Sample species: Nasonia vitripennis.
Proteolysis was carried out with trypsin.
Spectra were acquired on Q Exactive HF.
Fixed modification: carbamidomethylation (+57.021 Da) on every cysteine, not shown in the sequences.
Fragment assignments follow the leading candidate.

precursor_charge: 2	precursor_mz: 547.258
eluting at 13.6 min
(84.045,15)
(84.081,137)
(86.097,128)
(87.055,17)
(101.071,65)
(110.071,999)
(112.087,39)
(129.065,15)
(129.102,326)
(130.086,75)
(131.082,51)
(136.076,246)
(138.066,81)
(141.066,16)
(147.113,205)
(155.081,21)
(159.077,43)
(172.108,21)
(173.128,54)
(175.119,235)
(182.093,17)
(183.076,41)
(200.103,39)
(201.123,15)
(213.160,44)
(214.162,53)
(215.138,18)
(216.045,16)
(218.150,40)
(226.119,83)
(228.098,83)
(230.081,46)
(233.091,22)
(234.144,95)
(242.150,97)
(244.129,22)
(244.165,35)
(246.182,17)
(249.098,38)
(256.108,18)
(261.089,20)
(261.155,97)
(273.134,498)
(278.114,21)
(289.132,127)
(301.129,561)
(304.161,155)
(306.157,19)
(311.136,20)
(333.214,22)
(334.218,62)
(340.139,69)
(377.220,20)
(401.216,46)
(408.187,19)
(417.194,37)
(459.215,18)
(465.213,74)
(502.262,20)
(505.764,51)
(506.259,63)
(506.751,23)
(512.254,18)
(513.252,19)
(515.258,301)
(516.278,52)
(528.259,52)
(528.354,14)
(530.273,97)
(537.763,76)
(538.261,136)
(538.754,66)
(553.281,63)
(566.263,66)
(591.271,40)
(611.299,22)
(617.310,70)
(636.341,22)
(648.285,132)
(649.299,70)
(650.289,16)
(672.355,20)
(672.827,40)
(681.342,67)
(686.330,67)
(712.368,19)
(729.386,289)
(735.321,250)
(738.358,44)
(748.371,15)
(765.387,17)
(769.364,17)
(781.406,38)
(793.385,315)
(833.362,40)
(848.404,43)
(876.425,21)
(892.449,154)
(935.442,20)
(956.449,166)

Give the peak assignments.
147.113,y1
261.155,y2
408.187,y3
465.213,y4
566.263,y5
793.385,y8
956.449,y9
301.129,b2
528.259,b5
686.330,b7
833.362,b8
129.102,y1-H2O
130.086,y1-NH3
244.129,y2-NH3
401.216,y4-CH4SO
502.262,y5-CH4SO
729.386,y8-CH4SO
892.449,y9-CH4SO
340.139,b3-H2O
611.299,b6-H2O
769.364,b8-CH4SO
273.134,a2
515.258,p-CH4SO(2+)
538.261,p-H2O(2+)
538.754,p-NH3(2+)
131.082,TG-CO internal
141.066,TG-H2O internal
159.077,TG internal
215.138,LT internal
278.114,YGG internal
84.081,immonium K-NH3
86.097,immonium L/I
87.055,immonium N
110.071,immonium H
136.076,immonium Y

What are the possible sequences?
HYGGLTGM[Oxidation]NK (confidence 99%)

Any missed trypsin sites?
Missed cleavages: none.